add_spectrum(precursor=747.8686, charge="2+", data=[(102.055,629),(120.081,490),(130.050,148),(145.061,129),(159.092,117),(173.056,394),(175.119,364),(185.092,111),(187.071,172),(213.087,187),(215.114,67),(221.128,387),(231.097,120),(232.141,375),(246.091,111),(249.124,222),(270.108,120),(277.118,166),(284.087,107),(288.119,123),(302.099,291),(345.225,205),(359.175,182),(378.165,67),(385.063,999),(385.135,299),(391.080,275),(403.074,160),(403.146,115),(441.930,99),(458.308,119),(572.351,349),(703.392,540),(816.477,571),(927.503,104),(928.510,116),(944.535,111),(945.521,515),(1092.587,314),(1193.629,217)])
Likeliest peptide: DGETFQ[+0.9840]LMNLLGR (confident)
Modifications: deamidation on Q6
Molecular formula: C64H103N17O22S
Matched intensity: 78%
Bonds covered: 11 of 12
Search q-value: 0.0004
Taxon: Rattus norvegicus
Neutral mass: 1493.723 Da
Assignments:
imm. E 102.055
imm. F 120.081
a2 145.061
b2 173.056
y1 175.119
int(GE) 187.071
int(ET-H2O) 213.087
y2-NH3 215.114
int(TF-CO) 221.128
int(ET) 231.097
y2 232.141
int(MN) 246.091
int(TF) 249.124
int(GET-H2O) 270.108
int(FQ[+0.9840]) 277.118
b3-H2O 284.087
int(GET) 288.119
b3 302.099
y3 345.225
int(LMN) 359.175
int(ETF) 378.165
b4-H2O 385.135
b4 403.146
y4 458.308
y5 572.351
y6 703.392
y7 816.477
y8 945.521
y9 1092.587
y10 1193.629

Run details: The sample was obtained from Rattus norvegicus. Conditions of this sample: method: nanoLC-MS/MS, data-dependent acquisition, label-free. The proteins underwent trypsin digestion.